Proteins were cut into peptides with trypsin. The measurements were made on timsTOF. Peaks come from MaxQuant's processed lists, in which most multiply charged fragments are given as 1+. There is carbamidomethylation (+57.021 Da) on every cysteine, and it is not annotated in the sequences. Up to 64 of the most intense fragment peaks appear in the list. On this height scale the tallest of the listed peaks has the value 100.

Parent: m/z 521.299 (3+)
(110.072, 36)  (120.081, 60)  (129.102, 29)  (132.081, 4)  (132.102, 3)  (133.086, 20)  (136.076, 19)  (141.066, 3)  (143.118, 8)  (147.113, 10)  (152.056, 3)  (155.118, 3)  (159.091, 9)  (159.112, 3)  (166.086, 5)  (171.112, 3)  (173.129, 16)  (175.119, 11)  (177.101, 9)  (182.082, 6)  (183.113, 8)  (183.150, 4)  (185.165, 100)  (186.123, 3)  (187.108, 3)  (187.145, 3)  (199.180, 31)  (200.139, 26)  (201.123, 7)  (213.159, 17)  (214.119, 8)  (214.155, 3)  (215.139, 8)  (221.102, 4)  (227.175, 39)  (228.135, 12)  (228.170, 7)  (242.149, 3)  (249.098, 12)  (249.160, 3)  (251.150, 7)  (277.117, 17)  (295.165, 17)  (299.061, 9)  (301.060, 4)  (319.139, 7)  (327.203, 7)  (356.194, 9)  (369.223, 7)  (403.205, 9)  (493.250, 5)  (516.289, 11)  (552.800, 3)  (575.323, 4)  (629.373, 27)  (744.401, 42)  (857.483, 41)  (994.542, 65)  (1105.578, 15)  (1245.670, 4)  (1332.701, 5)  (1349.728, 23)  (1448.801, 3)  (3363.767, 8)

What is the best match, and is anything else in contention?
LVNLQHLDLLNNR, 0.99

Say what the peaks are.
110.07 imm. H, 175.12 y1, 185.17 a2, 186.12 int(VN-CO), 199.18 int(LL-CO), 200.14 int(NL-CO), 213.16 b2, 214.12 int(VN), 214.16 int(LQ-CO), 227.18 int(LL), 228.14 int(NL), 242.15 int(LQ), 251.15 int(HL), 327.20 b3, 356.19 int(NLQ), 403.21 y3, 493.25 int(NLQH), 516.29 y4, 552.80 y9-H2O++, 629.37 y5, 744.40 y6, 857.48 y7, 994.54 y8, 1105.58 y9-NH3, 1332.70 y11-NH3, 1349.73 y11, 1448.80 y12

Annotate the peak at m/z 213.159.
What appears at m/z 213.159 is b2, namely the first 2 residues (LV), charge 1+.

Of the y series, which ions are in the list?
y1, y3, y4, y5, y6, y7, y8, y11 and y12.

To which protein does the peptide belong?
Leucine-rich repeat-containing protein 59 (Lrrc59, Q922Q8), residues 84 to 96.

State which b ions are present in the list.
b2 and b3.